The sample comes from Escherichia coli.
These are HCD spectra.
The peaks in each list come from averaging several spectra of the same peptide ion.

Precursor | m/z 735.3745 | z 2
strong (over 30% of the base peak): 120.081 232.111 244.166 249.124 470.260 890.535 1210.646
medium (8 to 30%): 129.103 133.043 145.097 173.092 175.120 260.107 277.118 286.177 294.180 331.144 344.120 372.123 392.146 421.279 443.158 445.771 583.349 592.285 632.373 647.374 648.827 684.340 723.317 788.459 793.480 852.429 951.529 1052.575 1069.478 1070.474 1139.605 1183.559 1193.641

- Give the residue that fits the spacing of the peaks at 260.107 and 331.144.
  It works out to 71.037, which fits alanine (A) (residue mass 71.037).

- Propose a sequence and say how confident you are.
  {"C(+57.02)VASTYGVLASVSR": "near certain, 99%"}

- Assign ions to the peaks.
  a1 133.04
y1 175.12
a2 232.11
b2 260.11
b3 331.14
y6 632.37
y8 788.46
y9 951.53
y10 1052.58
y11 1139.61
y12 1210.65

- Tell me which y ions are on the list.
  y1, y6, y8, y9, y10, y11 and y12.

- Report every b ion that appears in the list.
  b2 and b3.

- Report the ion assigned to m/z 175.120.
  The signal at m/z 175.120 corresponds to y1, namely the last residue (R), charge 1+.

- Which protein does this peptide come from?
  Fructose-bisphosphate aldolase class 1 (fbaB, P0A991), residues 108 to 121.